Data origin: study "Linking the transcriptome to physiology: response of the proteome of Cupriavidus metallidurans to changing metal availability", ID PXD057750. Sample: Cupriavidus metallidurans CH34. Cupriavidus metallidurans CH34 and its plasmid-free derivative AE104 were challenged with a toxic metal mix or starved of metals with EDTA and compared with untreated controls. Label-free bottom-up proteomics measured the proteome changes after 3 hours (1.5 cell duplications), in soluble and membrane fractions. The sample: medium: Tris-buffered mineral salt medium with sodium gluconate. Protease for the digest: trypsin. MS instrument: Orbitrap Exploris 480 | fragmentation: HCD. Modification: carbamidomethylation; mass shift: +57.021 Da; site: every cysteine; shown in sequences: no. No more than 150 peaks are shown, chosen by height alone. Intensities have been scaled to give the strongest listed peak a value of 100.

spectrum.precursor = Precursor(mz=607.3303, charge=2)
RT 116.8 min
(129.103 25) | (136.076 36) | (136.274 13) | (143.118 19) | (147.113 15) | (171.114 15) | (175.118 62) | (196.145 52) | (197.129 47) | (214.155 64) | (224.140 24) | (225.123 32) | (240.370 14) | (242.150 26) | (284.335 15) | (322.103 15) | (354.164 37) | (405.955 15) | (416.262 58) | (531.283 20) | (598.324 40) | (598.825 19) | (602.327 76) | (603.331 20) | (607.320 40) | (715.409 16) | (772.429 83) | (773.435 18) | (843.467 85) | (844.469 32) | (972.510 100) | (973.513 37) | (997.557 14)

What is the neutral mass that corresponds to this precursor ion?
1212.646 Da = 2 × (m/z − 1.00728).

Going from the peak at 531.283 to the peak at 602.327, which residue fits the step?
Between the peaks lies a gap of 71.044, matching alanine (A), for which the residue mass is 71.037.

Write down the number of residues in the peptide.
Residue count: 12.

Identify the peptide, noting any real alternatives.
QLEAGIADAVAR (99%)

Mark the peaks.
internal GI-28	143.12
internal GI	171.11
y_1	175.12
a_2	214.16
b_2-18	224.14
b_2-17	225.12
b_2	242.15
b_3-17	354.16
y_4	416.26
y_5	531.28
precursor-18^2	598.32
precursor-18^2 isotope	598.83
y_6	602.33
y_6 isotope	603.33
y_7	715.41
y_8	772.43
y_8 isotope	773.44
y_9	843.47
y_9 isotope	844.47
y_10	972.51
y_10 isotope	973.51

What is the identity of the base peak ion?
The signal at m/z 972.510 corresponds to y_10, namely the last 10 residues (EAGIADAVAR), charge 1+.

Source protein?
Transcriptional regulator (Rmet_3937, Q1LGC1), residues 134 to 145.